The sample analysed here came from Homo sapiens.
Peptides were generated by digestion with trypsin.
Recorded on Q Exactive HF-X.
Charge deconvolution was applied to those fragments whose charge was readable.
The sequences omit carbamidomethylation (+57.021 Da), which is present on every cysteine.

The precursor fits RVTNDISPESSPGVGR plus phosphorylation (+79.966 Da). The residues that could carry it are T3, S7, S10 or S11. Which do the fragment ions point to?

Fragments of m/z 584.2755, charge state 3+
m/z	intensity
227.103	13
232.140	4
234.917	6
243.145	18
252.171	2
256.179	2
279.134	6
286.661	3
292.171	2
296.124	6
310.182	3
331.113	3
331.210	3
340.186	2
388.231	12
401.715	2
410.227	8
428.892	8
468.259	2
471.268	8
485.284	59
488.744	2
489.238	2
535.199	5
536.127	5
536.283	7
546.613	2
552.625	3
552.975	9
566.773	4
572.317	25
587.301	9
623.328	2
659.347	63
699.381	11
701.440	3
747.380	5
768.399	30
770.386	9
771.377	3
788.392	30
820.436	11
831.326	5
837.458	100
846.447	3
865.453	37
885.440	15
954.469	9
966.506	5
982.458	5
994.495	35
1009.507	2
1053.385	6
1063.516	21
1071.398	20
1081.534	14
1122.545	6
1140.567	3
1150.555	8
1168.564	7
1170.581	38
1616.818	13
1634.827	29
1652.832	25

Assigned site S7: RVTNDIS(+79.97)PESSPGVGR. Looking at y7+ at 659.347, y8+ at 788.392 and y9+ at 885.440, the match is with S7, not with S10. The modification must be on S7, not on T3, to fit b4+ at 471.268 and b6+ at 699.381. Ion evidence (y6+ at 572.317, y7+ at 659.347 and y8+ at 788.392) fits S7, not S11.

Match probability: 0.99
Peaks accounted for: {"659.35": "y7+", "485.28": "y5+", "865.45": "b8-H3PO4+", "994.50": "b9-H3PO4+", "768.40": "b7-H3PO4+", "788.39": "y8+", "572.32": "y6+", "243.15": "y5++", "885.44": "y9+", "1081.53": "b10-H3PO4+", "227.10": "internal PE", "388.23": "y4+", "699.38": "b6+", "954.47": "y10-H3PO4+", "770.39": "y8-H2O+", "471.27": "b4+", "1168.56": "b11-H3PO4+", "232.14": "y2+", "286.66": "y6++", "331.21": "y3+", "468.26": "y5-NH3+", "256.18": "b2+"}